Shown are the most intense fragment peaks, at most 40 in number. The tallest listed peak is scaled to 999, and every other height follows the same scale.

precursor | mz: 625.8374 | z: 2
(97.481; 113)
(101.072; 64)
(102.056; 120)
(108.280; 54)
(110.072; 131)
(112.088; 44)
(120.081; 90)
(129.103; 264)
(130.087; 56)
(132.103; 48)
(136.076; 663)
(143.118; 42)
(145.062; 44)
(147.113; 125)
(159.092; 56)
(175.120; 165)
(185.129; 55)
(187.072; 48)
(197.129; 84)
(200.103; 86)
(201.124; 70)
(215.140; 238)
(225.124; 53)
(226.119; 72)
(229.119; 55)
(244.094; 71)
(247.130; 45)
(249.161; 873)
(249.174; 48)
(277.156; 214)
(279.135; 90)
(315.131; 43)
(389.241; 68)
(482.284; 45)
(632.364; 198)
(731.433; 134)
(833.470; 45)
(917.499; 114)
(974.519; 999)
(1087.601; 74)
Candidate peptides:
- YLGGEVGSVLEK (confident, 99%)
Mods: none; Theoretical neutral mass: 1249.6554 Da; Error: +3.9 ppm; Explained intensity: 71%; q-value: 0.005; Termini: one end was not made by the enzyme
Peak identities: imm(E) at 102.056, y1-H2O at 129.103, y1-NH3 at 130.087, imm(Y) at 136.076, internal-GS at 145.062, y1 at 147.113, internal-GE at 187.072, internal-EV-CO at 201.124, internal-EV at 229.119, internal-GGE at 244.094, a2 at 249.161, b2 at 277.156, y3 at 389.241, y6 at 632.364, y7 at 731.433, y9 at 917.499, y10 at 974.519, y11 at 1087.601

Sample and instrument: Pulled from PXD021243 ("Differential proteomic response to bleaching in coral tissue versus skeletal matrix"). The study compares how the proteome of coral tissue and skeletal matrix of Montipora capitata responds to thermal bleaching. Colonies were split into clonal halves kept at ambient (about 25 °C) or raised (about 30 °C) temperature. The runs deposited here are skeletal matrix samples from non-bleached corals. Proteolytic enzyme: trypsin. Instrument: Q Exactive; fragmentation: HCD.